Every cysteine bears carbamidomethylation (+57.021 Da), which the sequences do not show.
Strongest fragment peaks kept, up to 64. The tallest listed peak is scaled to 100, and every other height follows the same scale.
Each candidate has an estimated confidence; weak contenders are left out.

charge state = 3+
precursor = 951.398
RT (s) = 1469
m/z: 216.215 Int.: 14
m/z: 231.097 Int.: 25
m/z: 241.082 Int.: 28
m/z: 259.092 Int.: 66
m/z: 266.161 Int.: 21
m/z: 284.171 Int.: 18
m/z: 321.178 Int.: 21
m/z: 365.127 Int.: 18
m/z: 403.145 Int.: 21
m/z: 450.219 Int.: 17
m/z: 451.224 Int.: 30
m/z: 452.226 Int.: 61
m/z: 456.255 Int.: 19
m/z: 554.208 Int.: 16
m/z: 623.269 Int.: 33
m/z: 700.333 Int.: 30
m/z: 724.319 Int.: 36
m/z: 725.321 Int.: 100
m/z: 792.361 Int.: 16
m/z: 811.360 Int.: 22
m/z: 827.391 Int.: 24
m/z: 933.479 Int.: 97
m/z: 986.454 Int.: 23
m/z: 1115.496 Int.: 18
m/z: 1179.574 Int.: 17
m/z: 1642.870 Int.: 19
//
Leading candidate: EEIEQNEHNEEGNGQESAQDEATHK (prob. 90%)
Matched intensity: 48%
Bond coverage: 7 of 24
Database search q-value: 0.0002
Source protein: Ubiquitin carboxyl-terminal hydrolase 1 (UBP1, P25037)
Taxon: Saccharomyces cerevisiae
Observed mass: 2851.172 Da
Specificity: one end was not made by the enzyme
Order not shown by the fragments: I3-Q15, A18-Q19, D20-E21, A22-T23, H24-K25
Fragment ions: b6-18 = 725.321 | b2 = 259.092 | y6 = 700.333 | b2-18 = 241.082 | a2 = 231.097 | y9 = 986.454 | y7-17 = 811.360 | y2-18 = 266.161 | y4 = 456.255 | y10 = 1115.496 | y2 = 284.171 | y8^2+ = 450.219

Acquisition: The sample derives from Saccharomyces cerevisiae. Cells lysed by sonication in ProteaseMAX, reduced, alkylated, trypsin digested, desalted on Oasis HLB. Nano LC C18 (120 min gradient) on Q Exactive HF, DDA top 15. Conditions of this sample: medium: YPD. Digestion of the proteins employed trypsin. These spectra were measured on Q Exactive HF.